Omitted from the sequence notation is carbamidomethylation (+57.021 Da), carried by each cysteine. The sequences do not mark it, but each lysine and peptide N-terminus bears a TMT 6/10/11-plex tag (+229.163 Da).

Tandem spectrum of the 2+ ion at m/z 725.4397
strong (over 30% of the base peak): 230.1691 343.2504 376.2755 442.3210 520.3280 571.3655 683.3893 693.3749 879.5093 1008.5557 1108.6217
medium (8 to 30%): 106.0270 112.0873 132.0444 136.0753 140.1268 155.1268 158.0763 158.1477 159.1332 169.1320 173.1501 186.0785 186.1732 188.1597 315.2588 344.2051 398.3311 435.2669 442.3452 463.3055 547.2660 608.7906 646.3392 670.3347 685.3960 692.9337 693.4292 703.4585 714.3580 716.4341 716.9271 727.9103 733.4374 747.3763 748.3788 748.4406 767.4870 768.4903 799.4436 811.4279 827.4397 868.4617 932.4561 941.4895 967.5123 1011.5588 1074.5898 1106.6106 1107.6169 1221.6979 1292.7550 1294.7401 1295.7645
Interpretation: LVEPVYGSK
P(correct): 99%
Intensity explained: 51%
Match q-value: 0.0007
Protein match: Uncharacterized protein (HaLaN_10375, A0A699YVX2)
Peak assignments:
136.0753,imm Y
230.1691,intact tag
315.2588,a1
343.2504,b1
376.2755,y1
442.3210,b2
463.3055,y2
520.3280,y3
571.3655,b3
683.3893,y4
716.4341,p-18^2+
716.9271,p-17^2+
767.4870,b5
879.5093,y6
1008.5557,y7
1074.5898,b8
1107.6169,y8

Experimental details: Recorded for this sample: organism: Haematococcus pluvialis; material: extracellular vesicles from culture medium; treatment: high light (350 µmol/m2/s) and sodium acetate (45 mM) stress; extract: exosome protein extraction kit, tryptic peptides; method: TMT labelling, HPLC fractionation, LC-MS/MS. Digestion was done with trypsin.